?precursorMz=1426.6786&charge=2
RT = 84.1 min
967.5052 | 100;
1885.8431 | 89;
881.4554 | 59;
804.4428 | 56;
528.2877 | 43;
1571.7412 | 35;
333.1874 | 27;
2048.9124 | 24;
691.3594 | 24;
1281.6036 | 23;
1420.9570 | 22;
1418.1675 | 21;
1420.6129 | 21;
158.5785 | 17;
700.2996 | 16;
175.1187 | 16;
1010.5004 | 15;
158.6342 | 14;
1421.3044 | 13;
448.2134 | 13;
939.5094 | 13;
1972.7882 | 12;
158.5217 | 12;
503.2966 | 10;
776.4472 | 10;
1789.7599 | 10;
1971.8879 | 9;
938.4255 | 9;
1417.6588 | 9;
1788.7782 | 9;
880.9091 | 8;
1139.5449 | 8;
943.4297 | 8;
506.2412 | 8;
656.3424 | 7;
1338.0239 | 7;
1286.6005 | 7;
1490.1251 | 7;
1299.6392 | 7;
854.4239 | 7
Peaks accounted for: y1 (175.1187), y4 (528.2877), y5 (656.3424), y7 (881.4554), y8 (1010.5004), y9 (1139.5449), y10 (1286.6005), y13 (1571.7412), y15 (1788.7782), y16 (1885.8431), y16 2+ (943.4297), y17 (2048.9124), b5 (503.2966), b7 (691.3594), b8 (804.4428), b9 (967.5052), b12 (1281.6036), b18 (1971.8879), a8 (776.4472), a9 (939.5094), precursor-H2O 2+ (1417.6588), precursor-NH3 2+ (1418.1675)
First choice: GKGIFGMIYPGC[Carbamidomethyl]PSTFEEPQQPQQR
P(correct): 99%
Formula: C126H190N34O38S2; Error: +0.2 ppm; Intensity explained: 72%; Backbone bonds with an ion: 13 of 24; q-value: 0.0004; Measured neutral mass: 2851.343 Da; Cleavage: one end was not made by the enzyme; Order not shown by the fragments: G1-F5, G6-M7, G11-C12, P13-T15, P19-Q20, P22-Q24

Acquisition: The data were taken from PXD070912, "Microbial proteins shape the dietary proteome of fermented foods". Sample conditions: material: tempeh; extract: SDS lysate, S-Trap tryptic peptides. Cleavage enzyme: trypsin. MS instrument: Orbitrap Exploris 480 | fragmentation: HCD.